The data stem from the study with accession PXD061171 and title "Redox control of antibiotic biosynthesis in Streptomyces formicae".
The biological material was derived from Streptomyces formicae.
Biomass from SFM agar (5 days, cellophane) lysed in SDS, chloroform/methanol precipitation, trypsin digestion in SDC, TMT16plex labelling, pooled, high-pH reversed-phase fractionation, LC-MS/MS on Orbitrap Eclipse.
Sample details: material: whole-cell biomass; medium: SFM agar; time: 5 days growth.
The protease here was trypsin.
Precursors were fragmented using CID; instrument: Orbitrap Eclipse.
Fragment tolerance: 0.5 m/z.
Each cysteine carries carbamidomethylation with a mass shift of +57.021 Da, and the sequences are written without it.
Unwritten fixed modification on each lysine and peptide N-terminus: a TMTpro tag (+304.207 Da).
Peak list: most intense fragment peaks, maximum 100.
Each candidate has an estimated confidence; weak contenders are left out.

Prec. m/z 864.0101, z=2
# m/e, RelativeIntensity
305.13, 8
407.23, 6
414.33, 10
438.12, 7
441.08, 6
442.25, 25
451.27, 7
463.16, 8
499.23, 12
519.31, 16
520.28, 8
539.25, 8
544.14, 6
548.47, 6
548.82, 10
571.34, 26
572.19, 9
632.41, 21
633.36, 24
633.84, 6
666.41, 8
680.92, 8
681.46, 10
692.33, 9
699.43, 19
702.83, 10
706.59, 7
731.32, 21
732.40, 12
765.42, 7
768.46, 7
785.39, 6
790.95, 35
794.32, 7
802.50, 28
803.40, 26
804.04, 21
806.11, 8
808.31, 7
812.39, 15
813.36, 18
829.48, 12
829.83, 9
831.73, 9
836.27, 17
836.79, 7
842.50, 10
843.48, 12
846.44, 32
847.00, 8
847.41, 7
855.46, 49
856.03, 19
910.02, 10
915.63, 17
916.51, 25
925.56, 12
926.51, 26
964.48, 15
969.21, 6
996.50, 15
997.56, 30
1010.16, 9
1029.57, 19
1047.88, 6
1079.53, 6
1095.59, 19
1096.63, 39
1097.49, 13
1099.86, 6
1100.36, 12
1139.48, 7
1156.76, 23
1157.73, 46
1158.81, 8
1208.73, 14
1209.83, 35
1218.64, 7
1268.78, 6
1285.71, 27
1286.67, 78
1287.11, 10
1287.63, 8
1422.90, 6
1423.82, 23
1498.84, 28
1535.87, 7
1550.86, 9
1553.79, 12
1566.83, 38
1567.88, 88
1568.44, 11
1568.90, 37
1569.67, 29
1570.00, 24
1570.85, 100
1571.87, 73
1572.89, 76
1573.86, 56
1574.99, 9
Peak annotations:
519.31  y5
632.41  y6 +L
731.32  y7 +V
802.50  y8 +A
915.63  y9 +L
1156.76  y11 +QL
1285.71  y12 +E
442.25  b1 +H
571.34  b2 +E
699.43  b3 +Q
812.39  b4 +L
925.56  b5 +L
996.50  b6 +A
1095.59  b7 +V
548.47  b7^2+
1208.73  b8 +L
785.39  y8-17
1268.78  y12-17
681.46  b3-18
794.32  b4-18
1422.90  b11-17
1535.87  b12-17
414.33  a1
855.46  p-18^2+
572.19  b2 13C
732.40  y7 13C
Interpretation: HEQLLAVLGSSLR [0.99]
Modifications: only the fixed ones; Formula: C70[13C]7H132N20[15N]2O22; Theoretical neutral mass: 1726.0062 Da; Precursor mass error: -0.3 ppm; Explained intensity: 22%; From protein: Uncharacterized protein (KY5_3950, A0A291QBM5); Measured neutral mass: 1726.006 Da